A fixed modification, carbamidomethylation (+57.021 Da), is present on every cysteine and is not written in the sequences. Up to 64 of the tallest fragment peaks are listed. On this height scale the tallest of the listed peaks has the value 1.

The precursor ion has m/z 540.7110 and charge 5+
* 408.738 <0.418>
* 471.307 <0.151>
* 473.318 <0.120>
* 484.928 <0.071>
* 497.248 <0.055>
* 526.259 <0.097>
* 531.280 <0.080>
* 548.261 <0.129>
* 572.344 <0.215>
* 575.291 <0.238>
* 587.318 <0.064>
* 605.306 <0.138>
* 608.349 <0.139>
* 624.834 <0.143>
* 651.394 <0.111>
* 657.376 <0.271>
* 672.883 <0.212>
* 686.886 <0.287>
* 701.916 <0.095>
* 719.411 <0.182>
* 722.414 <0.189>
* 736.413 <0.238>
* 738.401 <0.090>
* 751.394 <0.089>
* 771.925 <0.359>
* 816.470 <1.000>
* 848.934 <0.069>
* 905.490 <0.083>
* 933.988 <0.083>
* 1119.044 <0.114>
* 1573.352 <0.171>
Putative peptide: VEVEKIIGRGSGFVAVEIPFTPRAK, very likely, 90%
Mods: none | Molecular formula: C124H203N33O34 | Bonds covered: 7 of 24 | Measured neutral mass: 2698.519 Da | Order taken from the database: V1-F13, V16-I18, P22-K25
Annotation:
mz,ion
816.470,y_7
408.738,y_7^2+
771.925,b_15^2+
686.886,b_13^2+
736.413,b_14^2+
572.344,y_5
719.411,y_6
471.307,y_4

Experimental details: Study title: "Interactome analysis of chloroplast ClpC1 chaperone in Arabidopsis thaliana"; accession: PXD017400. Sample source (organism): Arabidopsis thaliana. Protein cleavage by trypsin. MS used: Q Exactive.